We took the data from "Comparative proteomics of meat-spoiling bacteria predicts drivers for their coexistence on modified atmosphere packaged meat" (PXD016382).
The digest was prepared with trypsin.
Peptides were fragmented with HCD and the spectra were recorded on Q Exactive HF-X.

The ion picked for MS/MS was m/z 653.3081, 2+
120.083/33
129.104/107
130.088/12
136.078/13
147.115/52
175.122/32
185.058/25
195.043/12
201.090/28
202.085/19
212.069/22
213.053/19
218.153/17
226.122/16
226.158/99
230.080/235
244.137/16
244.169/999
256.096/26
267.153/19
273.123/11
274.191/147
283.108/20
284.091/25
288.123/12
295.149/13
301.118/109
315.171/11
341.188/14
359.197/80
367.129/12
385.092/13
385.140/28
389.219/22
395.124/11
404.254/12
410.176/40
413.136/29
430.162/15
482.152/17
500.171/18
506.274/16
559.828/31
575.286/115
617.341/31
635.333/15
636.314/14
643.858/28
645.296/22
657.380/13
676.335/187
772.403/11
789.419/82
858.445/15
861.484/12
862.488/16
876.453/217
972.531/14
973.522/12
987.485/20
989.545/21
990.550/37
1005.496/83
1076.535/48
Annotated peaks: {"y1": 175.122, "AE internal": 201.090, "a2": 202.085, "b2-H2O": 212.069, "b2-NH3": 213.053, "b2": 230.080, "a3": 273.123, "y2": 274.191, "b3-H2O": 283.108, "b3-NH3": 284.091, "AES internal": 288.123, "b3": 301.118, "SLTG internal": 359.197, "y3": 389.219, "b4-NH3": 413.136, "b4": 430.162, "b5-NH3": 500.171, "y5": 575.286, "y6": 676.335, "y7": 789.419, "y8-H2O": 858.445, "y8": 876.453, "y9-H2O": 987.485, "y9": 1005.496, "y10": 1076.535}
Putative peptide: DNAESLTGEDVR (confidence 99%)
Modifications: none
Calculated mass: 1304.5844 Da
Matched intensity: 46%
Cleavages seen: 9 of 11
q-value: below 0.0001
Measured neutral mass: 1304.602 Da
Order not shown by the fragments: D1-N2, G8-E9